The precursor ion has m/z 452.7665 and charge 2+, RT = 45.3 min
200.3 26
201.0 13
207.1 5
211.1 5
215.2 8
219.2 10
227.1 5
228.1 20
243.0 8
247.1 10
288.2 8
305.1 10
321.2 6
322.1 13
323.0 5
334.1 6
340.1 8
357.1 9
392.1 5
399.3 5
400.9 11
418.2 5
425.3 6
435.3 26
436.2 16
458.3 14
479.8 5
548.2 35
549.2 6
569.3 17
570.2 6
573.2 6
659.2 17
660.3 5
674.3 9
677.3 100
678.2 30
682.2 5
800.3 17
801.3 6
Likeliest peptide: NIEILFR
Match confidence: 98%
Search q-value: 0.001 | Protein match: ATP-dependent DNA helicase RecQ (recQ, O34748) | Location: 157-163 | Species: Bacillus subtilis | Observed mass: 903.518 Da | Order not fixed by the main ion series: N1-I2, F6-R7
Peak identities: 211.1 = b2-NH3 | 228.1 = b2 | 305.1 = y2-NH3 | 322.1 = y2 | 340.1 = b3-NH3 | 357.1 = b3 | 418.2 = y3-NH3 | 435.3 = y3 | 548.2 = y4 | 549.2 = y4 M+1 | 659.2 = y5-H2O | 677.3 = y5 | 678.2 = y5 M+1

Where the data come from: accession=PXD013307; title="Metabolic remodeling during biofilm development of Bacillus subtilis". Sample organism: Bacillus subtilis subsp. subtilis NCIB 3610 = ATCC 6051 = DSM 10. Conditions of this sample: strain: NCIB 3610; material: pellicle biofilm cells; time: 32 h. The peptides result from digestion with trypsin. Fragmentation mode: HCD. Low-resolution MS/MS; allow 0.5 m/z on fragment masses.